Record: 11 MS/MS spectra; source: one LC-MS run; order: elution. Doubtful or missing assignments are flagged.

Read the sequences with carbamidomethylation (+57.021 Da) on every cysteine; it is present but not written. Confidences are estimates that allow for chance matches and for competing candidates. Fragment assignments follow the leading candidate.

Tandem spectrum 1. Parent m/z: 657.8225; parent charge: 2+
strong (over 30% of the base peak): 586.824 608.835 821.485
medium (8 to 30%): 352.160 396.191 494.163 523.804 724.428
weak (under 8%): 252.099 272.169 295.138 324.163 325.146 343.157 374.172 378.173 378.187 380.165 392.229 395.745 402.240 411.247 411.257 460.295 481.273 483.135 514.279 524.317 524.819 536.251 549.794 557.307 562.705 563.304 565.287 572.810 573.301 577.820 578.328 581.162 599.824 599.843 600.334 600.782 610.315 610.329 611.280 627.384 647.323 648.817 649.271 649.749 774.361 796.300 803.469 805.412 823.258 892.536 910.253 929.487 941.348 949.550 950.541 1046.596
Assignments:
- 325.15: b4-H3PO4+
- 396.19: b5-H3PO4+
- 402.24: y8-H2O++
- 411.25: y8++
- 494.16: b5+
- 523.80: y11++
- 536.25: b11++
- 578.33: int(PPPASK)
- 608.84: p-H3PO4++
- 627.38: y6+
- 648.82: p-H2O++
- 724.43: y7+
- 803.47: y8-H2O+
- 821.49: y8+
- 892.54: y9+
- 949.55: y10+
- 1046.60: y11+
Top hit: TS[Phospho]PGAPPPASKPK
How sure: 65%
Other possibilities: T[Phospho]SPGAPPPASKPK (prob. 35%)
Localization is not certain.
Protein: Iroquois-class homeodomain protein IRX-2 (IRX2, Q9BZI1)

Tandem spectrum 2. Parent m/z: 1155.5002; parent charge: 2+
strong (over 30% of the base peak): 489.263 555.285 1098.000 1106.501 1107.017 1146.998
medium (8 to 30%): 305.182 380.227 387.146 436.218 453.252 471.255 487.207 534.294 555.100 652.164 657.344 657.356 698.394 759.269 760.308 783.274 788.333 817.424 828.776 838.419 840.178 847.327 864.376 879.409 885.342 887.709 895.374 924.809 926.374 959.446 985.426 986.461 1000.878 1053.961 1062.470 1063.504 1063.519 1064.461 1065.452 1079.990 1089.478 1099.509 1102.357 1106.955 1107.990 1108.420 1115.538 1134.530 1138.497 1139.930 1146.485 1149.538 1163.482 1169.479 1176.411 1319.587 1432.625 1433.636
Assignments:
- 305.18: y3+
- 471.26: y5-H2O+
- 489.26: y5+
- 555.29: b5-H3PO4+
- 657.36: y7+
- 1053.96: b20++
- 1062.47: y11+
- 1063.52: b10-H3PO4+
- 1106.50: p-H3PO4++
- 1146.49: p-H2O++
- 1147.00: p-NH3++
- 1149.54: y12+
- 1319.59: b12+
- 1432.63: y15+
Top hit: RESIS[Phospho]PQPADSACSSPAPSTGK
How sure: 85%
Matched intensity: 36% | Protein: Sentrin-specific protease 6 (SENP6, Q9GZR1) | Residues whose order the peaks leave open: R1-Q7, P8-D10, C13-S15, P16-A17, P18-S19, G21-K22

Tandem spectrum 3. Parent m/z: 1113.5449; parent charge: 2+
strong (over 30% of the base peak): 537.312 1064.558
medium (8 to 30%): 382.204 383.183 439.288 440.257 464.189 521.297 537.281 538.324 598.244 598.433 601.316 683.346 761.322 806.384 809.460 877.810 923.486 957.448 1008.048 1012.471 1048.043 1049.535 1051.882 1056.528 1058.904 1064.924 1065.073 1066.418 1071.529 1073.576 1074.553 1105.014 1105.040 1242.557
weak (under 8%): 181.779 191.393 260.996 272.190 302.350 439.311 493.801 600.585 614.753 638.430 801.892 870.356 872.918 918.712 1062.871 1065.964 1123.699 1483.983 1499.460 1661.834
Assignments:
- 440.26: y4+
- 537.28: b5-H2O+
- 537.31: y5+
- 683.35: b6+
- 923.49: y8+
- 1049.54: y10-H3PO4+
- 1064.56: p-H3PO4++
- 1105.04: p-NH3++
Top hit: DRPVSQPSLVGS[Phospho]KEEPPPAR
How sure: 75%
Other possibilities: DRPVSQPS[Phospho]LVGSKEEPPPAR (prob. 15%)
Localization is not certain.
Protein: Serine/threonine-protein kinase WNK1 (WNK1, Q9H4A3)

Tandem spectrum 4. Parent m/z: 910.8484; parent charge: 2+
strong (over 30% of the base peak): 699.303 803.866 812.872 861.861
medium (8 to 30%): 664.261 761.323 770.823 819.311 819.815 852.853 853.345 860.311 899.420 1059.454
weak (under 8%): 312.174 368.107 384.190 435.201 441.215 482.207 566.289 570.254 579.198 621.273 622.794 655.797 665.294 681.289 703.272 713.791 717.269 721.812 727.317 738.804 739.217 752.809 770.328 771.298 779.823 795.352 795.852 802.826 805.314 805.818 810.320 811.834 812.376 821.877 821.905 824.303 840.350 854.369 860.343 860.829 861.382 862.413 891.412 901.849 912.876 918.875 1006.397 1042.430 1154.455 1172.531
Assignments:
- 312.17: y2+
- 384.19: b4-H3PO4+
- 441.22: y3+
- 570.25: y4+
- 621.27: y10-H3PO4++
- 664.26: b6-H3PO4+
- 681.29: y5-H2O+
- 699.30: y5+
- 713.79: y11++
- 721.81: y12-H3PO4++
- 770.82: y12++
- 795.35: y6-NH3+
- 805.31: y13-H3PO4++
- 812.38: y6+
- 824.30: b7-H3PO4+
- 861.86: p-H3PO4++
- 899.42: y7+
- 901.85: p-H2O++
- 1042.43: y8-NH3+
- 1059.45: y8+
- 1172.53: y9+
Top hit: LS[Phospho]NSS[Phospho]LCSIEEEHR
How sure: 80%
Other possibilities: LS[Phospho]NS[Phospho]SLCSIEEEHR (prob. 15%); LSNS[Phospho]S[Phospho]LCSIEEEHR (prob. 5%)
Localization is not certain.
Protein: Ral GTPase-activating protein subunit alpha-2 (RALGAPA2, Q2PPJ7)

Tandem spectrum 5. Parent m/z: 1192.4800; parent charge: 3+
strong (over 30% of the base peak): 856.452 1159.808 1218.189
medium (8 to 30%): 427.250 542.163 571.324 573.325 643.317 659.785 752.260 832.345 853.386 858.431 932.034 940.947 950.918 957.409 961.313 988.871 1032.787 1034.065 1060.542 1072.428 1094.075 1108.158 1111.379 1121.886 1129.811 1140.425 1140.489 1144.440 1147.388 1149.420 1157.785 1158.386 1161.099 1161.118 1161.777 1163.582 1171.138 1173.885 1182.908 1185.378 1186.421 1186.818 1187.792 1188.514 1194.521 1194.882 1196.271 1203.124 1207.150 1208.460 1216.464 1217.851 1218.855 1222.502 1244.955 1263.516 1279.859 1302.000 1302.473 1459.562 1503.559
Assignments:
- 427.25: b4+
- 571.32: y5+
- 643.32: b6+
- 856.45: b8+
- 858.43: y7+
- 957.41: b17-H3PO4++
- 1149.42: b20-H2O++
- 1159.81: p-H3PO4+++
- 1171.14: p-CH4SO+++
- 1173.89: y20-H2O++
- 1182.91: y20++
- 1186.82: p-NH3+++
- 1302.00: b23++
Top hit: IALESEGRPEEQM[Oxidation]ES[Phospho]DNCSGGDDDWTHLSSK
How sure: 40%
Other possibilities: IALESEGRPEEQM[Oxidation]ESDNCS[Phospho]GGDDDWTHLSSK (prob. 35%)
Localization is not certain.

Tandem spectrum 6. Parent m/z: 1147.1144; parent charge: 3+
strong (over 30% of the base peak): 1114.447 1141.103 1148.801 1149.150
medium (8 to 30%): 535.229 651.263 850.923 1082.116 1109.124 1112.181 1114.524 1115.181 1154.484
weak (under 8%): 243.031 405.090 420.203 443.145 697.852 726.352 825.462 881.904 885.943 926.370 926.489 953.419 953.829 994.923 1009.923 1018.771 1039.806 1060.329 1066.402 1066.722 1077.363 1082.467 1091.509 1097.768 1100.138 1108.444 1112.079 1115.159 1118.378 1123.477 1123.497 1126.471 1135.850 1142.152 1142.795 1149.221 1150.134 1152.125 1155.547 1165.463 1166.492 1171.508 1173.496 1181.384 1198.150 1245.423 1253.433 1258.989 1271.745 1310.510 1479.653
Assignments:
- 420.20: y4+
- 535.23: y5+
- 926.37: y8+
- 1060.33: y17++
- 1114.45: p-H3PO4+++
- 1141.10: p-H2O+++
- 1181.38: y19++
- 1245.42: y20++
- 1310.51: y22-H3PO4++
Top hit: ELHENVLDKELEENDS[Phospho]ENS[Phospho]EFEDDGSEK
How sure: 90%
Matched intensity: 25% | Protein: 17S U2 SnRNP complex component HTATSF1 (HTATSF1, O43719) | Residues whose order the peaks leave open: E1-D8, E10-L11, E12-E20, F21-D23, G25-K28

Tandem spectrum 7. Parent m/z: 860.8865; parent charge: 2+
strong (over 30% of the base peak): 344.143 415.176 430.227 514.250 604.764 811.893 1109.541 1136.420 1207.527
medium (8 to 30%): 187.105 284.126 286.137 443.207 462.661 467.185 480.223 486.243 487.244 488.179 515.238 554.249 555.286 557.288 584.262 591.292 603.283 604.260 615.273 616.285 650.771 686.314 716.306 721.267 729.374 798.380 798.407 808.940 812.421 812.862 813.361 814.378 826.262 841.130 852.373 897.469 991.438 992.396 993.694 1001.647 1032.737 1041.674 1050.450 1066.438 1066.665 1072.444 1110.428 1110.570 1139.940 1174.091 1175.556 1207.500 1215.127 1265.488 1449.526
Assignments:
- 187.11: a2+
- 344.14: int(DID)
- 430.23: y4+
- 443.21: b4+
- 487.24: y5+
- 514.25: b5+
- 555.29: y11-H3PO4++
- 604.26: y11++
- 604.76: y11++ iso1
- 616.29: y6+
- 729.37: y7+
- 798.41: y8-H3PO4+
- 811.89: p-H3PO4++
- 852.37: p-NH3++
- 897.47: y9-H3PO4+
- 992.40: b9+
- 1109.54: y11-H3PO4+
- 1207.53: y11+
Top hit: VDIDAPDVS[Phospho]IEGPDAK
How sure: 99%
Matched intensity: 40% | Protein: Neuroblast differentiation-associated protein AHNAK (AHNAK, Q09666) | Residues whose order the peaks leave open: V1-D4, P6-S9, P13-K16

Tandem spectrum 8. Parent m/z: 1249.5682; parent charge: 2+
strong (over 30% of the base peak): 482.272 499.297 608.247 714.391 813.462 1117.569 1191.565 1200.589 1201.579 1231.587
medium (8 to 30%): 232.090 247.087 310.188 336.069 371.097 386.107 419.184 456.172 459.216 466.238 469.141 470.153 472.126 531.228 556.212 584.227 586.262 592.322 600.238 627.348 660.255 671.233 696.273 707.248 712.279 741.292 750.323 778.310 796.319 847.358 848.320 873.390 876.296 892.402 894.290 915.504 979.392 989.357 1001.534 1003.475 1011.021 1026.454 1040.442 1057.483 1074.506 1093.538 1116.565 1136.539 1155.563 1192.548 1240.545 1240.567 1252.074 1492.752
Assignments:
- 482.27: y4-NH3+
- 499.30: y4+
- 608.25: b5-H3PO4+
- 627.35: y5+
- 714.39: y6+
- 796.32: b7-H3PO4+
- 813.46: y7+
- 876.30: b7-H2O+
- 894.29: b7+
- 1001.53: y9+
- 1040.44: b18-NH3++
- 1116.57: y10+
- 1136.54: y20-H3PO4++
- 1200.59: p-H3PO4++
- 1231.59: y11+
- 1240.57: p-H2O++
Top hit: KYS[Phospho]SCSTIFLDDSTVSQPNLR
How sure: 30%
Other possibilities: KYSSCST[Phospho]IFLDDSTVSQPNLR (prob. 30%); KYSS[Phospho]CSTIFLDDSTVSQPNLR (prob. 25%); KYSSCS[Phospho]TIFLDDSTVSQPNLR (prob. 10%)
Localization is not certain.
Protein: Cyclin-Y-like protein 1 (CCNYL1, Q8N7R7)

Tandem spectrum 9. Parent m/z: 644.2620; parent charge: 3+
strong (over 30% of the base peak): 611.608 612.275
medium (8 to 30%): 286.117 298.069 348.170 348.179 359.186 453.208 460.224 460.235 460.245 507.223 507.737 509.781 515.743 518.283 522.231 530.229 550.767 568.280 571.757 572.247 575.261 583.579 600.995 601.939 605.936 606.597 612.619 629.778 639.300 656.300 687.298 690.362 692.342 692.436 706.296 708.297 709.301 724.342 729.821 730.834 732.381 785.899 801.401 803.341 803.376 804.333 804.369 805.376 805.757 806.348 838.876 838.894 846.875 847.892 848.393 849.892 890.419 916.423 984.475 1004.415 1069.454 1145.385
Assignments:
- 286.12: int(MPG)
- 453.21: int(ASFF)
- 460.24: y4+
- 515.74: b10-H3PO4++
- 522.23: b5-H3PO4+
- 575.26: y5+
- 611.61: p-H3PO4+++
- 612.28: y11-NH3++
- 629.78: b12-H3PO4++
- 656.30: y12++
- 687.30: b13-H3PO4++
- 692.34: b7-H3PO4+
- 706.30: y6+
- 729.82: y13++
- 803.34: y7+
- 803.38: y14++
- 846.88: y15++
- 916.42: b9-H3PO4+
- 1004.42: y9+
Top hit: S[Phospho]ASFFAVHSNPMDMPGR
How sure: 85%
Other possibilities: SAS[Phospho]FFAVHSNPMDMPGR (prob. 15%)
Localization is not certain.
Matched intensity: 40% | Protein: Folliculin-interacting protein 1 (FNIP1, Q8TF40) | Residues whose order the peaks leave open: S1-A2, A6-H8, S9-N10, M14-R17

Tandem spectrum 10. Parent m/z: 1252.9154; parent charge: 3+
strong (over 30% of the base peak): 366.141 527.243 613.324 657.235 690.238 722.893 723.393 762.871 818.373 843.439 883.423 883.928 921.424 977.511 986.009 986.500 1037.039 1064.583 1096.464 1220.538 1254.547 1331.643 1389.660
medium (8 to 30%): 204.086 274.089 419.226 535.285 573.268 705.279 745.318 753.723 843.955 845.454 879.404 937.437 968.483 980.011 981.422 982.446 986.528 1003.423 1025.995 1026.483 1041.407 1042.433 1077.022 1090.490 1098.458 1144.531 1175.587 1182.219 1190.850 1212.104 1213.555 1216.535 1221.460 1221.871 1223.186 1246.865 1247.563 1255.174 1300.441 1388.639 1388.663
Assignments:
- 527.24: int(PSTPGS)
- 535.29: int(PGSPPV)
- 613.32: y7+
- 705.28: b7+
- 722.89: y16++
- 723.39: y16++ iso1
- 818.37: b8+
- 843.44: y19++
- 977.51: y22-NH3++
- 981.42: b9+
- 986.01: y22++
- 1064.58: y12+
- 1096.46: b10+
- 1388.66: y29++
Top hit: AM[Oxidation]VADNSLYDPES[Phospho]PVTPSTPGSPPVSPGPLSPGGTPGK
How sure: 30%
Other possibilities: AM[Oxidation]VADNSLYDPESPVTPSTPGSPPVSPGPLS[Phospho]PGGTPGK (prob. 15%); AM[Oxidation]VADNSLYDPESPVTPSTPGSPPVS[Phospho]PGPLSPGGTPGK (prob. 5%)
Localization is not certain.

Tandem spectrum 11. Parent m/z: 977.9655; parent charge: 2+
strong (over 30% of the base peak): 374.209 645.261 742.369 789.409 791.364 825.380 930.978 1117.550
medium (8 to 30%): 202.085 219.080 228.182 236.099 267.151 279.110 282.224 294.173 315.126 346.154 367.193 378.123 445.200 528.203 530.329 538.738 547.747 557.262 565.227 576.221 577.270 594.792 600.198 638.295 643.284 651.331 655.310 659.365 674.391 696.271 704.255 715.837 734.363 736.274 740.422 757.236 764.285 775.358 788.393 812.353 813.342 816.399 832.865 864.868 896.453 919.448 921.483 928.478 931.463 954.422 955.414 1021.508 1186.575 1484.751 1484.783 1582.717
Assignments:
- 374.21: b3+
- 530.33: y5+
- 659.37: y6+
- 742.37: y14-H3PO4++
- 791.36: y14++
- 864.87: y15++
- 919.45: y8+
- 1117.55: y10+
- 1186.58: y11-H3PO4+
Top hit: ILM[Oxidation]PSLS[Phospho]PTMEEGNIVK
How sure: 85%
Matched intensity: 28% | Protein: Pyruvate dehydrogenase protein X component, mitochondrial (PDHX, O00330) | Residues whose order the peaks leave open: P4-S7, P8-T9, M10-E11, G13-K17

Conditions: The specimen is from Homo sapiens. Tissue ground in liquid nitrogen, Triton X-100 lysis, TCA precipitation, trypsin digestion; IMAC phosphopeptide enrichment for phosphoproteome; nanoElute nanoLC on 25 cm C18 column, timsTOF Pro in PASEF mode. The peptides come from proteins digested with trypsin.